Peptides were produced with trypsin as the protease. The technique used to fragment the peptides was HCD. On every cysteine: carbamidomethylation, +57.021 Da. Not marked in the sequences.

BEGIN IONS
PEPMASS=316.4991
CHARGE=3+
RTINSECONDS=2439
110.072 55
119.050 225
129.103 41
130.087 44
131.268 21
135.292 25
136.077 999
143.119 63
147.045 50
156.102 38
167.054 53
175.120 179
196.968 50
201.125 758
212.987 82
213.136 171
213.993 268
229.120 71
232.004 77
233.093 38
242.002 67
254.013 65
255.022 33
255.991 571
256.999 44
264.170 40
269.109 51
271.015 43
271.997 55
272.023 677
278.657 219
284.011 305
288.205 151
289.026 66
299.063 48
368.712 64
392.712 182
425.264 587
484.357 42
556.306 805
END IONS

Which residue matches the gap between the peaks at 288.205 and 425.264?
Subtraction gives 137.059, which matches the residue mass of histidine (H) (137.059).

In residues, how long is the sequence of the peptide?
It contains 7 residues.

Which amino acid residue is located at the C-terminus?
R = arginine.

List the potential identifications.
1) YDIMHLR, probability 0.99

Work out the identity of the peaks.
imm(H) = 110.07, imm(Y) = 136.08, y1 = 175.12, internal DI-CO = 201.13, y3^2 = 213.14, internal DI = 229.12, internal MH = 269.11, y4^2 = 278.66, y2 = 288.21, y6^2 = 392.71, y3 = 425.26, y4 = 556.31

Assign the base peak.
Ion imm(Y) is the peak at m/z 136.077: the immonium ion of tyrosine.

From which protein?
NADH dehydrogenase [ubiquinone] 1 alpha subcomplex subunit 9, mitochondrial (NDUFA9, Q16795), residues 89 to 95.

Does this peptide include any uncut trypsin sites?
Missed cleavages: none.